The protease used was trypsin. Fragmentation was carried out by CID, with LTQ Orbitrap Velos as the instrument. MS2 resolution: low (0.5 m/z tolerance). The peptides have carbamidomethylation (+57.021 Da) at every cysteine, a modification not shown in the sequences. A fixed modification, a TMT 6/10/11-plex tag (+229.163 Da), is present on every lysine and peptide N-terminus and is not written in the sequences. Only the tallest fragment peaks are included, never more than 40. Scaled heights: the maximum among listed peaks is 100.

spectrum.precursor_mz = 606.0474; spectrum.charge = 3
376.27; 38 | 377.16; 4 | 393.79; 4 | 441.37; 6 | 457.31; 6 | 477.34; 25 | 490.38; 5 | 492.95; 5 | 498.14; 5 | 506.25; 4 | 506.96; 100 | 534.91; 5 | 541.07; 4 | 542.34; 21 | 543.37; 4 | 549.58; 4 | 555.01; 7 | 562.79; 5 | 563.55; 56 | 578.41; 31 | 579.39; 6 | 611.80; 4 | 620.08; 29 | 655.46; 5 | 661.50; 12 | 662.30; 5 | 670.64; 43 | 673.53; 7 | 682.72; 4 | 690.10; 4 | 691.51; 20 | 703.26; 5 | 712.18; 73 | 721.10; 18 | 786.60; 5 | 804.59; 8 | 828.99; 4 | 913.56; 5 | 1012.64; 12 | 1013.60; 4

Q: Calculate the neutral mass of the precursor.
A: First m/z − 1.00728, then × 3: 1815.120 Da.

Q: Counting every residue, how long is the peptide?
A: The peptide is 13 residues long.

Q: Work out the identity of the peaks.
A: y1 376.27 | y2 477.34 | y3 578.41 | y4 691.51 | y5 804.59 | b7 913.56 | b7²⁺ 457.31 | b8 1012.64 | b8²⁺ 506.96 | b9²⁺ 563.55 | b10²⁺ 620.08 | b11²⁺ 670.64 | b12²⁺ 721.10 | y4-H2O 673.53 | y5-H2O 786.60 | b11-H2O²⁺ 661.50 | b12-H2O²⁺ 712.18 | y1 isotope 377.16 | y3 isotope 579.39 | b8 isotope 1013.60

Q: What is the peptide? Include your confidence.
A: ILQSGANVILTTK (99%)

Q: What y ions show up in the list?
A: y1, y2, y3, y4 and y5.